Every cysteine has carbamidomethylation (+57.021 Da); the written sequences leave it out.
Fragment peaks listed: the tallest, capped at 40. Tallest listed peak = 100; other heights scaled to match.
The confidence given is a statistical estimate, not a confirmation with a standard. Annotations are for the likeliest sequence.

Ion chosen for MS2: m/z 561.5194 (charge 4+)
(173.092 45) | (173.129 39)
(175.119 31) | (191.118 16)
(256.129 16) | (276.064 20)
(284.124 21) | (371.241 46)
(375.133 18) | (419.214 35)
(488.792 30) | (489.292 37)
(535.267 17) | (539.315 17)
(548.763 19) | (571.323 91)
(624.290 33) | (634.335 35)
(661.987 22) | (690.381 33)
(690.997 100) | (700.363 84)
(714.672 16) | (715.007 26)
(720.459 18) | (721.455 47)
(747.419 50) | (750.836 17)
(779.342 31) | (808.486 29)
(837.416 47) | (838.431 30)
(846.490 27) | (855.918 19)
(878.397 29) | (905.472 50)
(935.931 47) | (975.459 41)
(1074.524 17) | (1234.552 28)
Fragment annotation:
y1+: 175.119
y3+: 371.241
y5+: 571.323
y6+: 700.363
y7+: 837.416
y7++: 419.214
y9++: 548.763
y14++: 855.918
y15++: 935.931
y15+++: 624.290
y16+++: 661.987
y17+++: 690.997
y18+++: 714.672
b2+: 173.092
internal DVC: 375.133
y18+++ iso1: 715.007
Proposed peptides:
1) TASLCLERTDVCHEAEPVR - 0.99
Modified residues: only the fixed ones; Elemental formula: C91H151N29O33S2; Intensity explained: 49%; Taxon: Homo sapiens; Observed mass: 2242.048 Da; Order not shown by the fragments: L6-D10, V11-C12, A15-E16, P17-V18

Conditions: The sample was prepared from Homo sapiens. Sample details: strain: U2OS; treatment: hydroxyurea; time: 2 h; extract: His10-SUMO-2 conjugate purification (denaturing). The peptides result from digestion with trypsin. These are HCD spectra.